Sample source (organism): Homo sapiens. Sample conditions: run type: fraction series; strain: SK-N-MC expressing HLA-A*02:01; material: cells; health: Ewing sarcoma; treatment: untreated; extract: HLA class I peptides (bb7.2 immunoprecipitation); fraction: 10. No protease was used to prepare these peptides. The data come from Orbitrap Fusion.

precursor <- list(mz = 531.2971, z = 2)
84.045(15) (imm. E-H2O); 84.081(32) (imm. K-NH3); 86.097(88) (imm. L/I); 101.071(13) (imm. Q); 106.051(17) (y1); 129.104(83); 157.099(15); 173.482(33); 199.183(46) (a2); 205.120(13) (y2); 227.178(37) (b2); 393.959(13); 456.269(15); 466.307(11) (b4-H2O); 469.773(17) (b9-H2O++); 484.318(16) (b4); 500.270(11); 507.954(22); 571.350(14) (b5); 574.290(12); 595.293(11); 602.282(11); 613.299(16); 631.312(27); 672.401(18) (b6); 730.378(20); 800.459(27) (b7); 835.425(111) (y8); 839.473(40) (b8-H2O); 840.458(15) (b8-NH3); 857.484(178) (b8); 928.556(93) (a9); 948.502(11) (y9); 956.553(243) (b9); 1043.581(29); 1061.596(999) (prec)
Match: LLKESTQGVS
How sure: 99%
Mods: none | Formula: C45H80N12O17 | Error: +3.0 ppm | Matched intensity: 87% | Bonds covered: 8 of 9 | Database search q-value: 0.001 | Neutral mass: 1060.580 Da